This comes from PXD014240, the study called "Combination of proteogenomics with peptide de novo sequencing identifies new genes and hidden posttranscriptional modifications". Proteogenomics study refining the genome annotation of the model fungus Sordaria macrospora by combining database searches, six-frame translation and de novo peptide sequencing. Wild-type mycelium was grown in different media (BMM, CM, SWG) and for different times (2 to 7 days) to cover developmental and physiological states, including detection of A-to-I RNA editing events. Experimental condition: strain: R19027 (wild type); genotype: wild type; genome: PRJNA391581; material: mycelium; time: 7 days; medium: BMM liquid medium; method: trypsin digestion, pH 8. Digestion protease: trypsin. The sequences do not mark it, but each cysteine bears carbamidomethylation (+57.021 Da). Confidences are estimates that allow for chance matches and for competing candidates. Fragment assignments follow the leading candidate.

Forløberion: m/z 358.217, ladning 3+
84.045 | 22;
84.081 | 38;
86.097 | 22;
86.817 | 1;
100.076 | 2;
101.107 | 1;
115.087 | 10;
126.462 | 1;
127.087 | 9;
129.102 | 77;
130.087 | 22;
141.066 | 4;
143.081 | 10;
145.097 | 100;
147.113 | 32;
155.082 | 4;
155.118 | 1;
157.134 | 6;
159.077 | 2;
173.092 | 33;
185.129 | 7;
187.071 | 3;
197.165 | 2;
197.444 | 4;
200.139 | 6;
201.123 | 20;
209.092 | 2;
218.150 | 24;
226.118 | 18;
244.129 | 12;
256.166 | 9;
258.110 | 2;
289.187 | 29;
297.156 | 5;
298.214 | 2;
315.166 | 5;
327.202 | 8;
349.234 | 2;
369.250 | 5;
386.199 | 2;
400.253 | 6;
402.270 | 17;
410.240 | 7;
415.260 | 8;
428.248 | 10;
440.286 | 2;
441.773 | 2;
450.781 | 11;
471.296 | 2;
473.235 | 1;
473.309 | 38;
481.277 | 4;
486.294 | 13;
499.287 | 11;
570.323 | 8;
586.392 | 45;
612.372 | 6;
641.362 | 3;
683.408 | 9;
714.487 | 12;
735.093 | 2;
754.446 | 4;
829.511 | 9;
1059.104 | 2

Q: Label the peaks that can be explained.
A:
147.113: y1 +K
218.150: y2 +A
289.187: y3 +A
145.097: y3^2
402.270: y4 +L
473.309: y5 +A
586.392: y6 +L
714.487: y7 +K
829.511: y8 +D
415.260: y8^2
450.781: y9^2 +A
486.294: y10^2 +A
173.092: b2 +TA
244.129: b3 +A
428.248: b9^2
129.102: y1-H2O
130.087: y1-NH3
200.139: y2-H2O
201.123: y2-NH3
349.234: y7-NH3^2
441.773: y9-H2O^2
155.082: b2-H2O
226.118: b3-H2O
115.087: internal-AA-CO
143.081: internal-AA
157.134: internal-LA-CO
159.077: internal-AD-CO
185.129: internal-LA
187.071: internal-AD
256.166: internal-ALA
258.110: internal-AAD
298.214: internal-LAL
315.166: internal-ADK
327.202: internal-ALAA
369.250: internal-LALA
84.081: imm. K-NH3
86.097: imm. L/I
101.107: imm. K

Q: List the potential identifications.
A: TAADKLALAAK
Certainty: near certain, 99%

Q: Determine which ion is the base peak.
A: Peak at m/z 145.097, assigned y3^2: the last 3 residues (AAK), charge 2+.

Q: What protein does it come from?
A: Probable vacuolar protein sorting-associated protein 16 homolog (SMACR_00085, A0A8S8ZK09), residues 660 to 670.

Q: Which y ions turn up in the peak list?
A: y1, y2, y3, y4, y5, y6, y7, y8, y9 and y10.

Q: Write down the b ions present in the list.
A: b2, b3 and b9.